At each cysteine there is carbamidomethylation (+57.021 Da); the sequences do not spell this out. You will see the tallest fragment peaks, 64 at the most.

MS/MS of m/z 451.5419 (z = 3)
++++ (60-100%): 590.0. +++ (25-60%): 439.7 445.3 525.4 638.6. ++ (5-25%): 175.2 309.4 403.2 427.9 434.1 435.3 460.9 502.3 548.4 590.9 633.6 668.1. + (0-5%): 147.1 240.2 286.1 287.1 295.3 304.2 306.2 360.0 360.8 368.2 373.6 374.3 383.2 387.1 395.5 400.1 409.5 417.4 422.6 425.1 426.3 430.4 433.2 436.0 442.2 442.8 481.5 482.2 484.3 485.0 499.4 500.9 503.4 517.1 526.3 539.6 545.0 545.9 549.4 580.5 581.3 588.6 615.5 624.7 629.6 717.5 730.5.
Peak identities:
y2: 306.2
y5 2+: 360.8
y7 2+: 460.9
y8 2+: 525.4
y10 2+: 633.6
b3: 304.2
y9 2+ or b10 2+: 590.0
precursor-H2O 3+: 445.3
ID: SSEESIREEMR (confidence 0.99)
Mods: none; Theoretical neutral mass: 1351.6038 Da; Intensity explained: 42%; Backbone bonds with an ion: 5 of 10; Order taken from the database: S2-E3, S5-I6, R7-E9, M10-R11

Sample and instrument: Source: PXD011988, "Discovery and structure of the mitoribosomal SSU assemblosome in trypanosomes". Sample origin: Trypanosoma brucei brucei TREU927. Sample conditions: strain: TREU927; material: affinity-purified mitoribosomal small subunit assembly intermediate. Protein digestion was performed with trypsin. Measurements were performed with LTQ Orbitrap Elite as the instrument. Fragment tolerance: 0.5 m/z.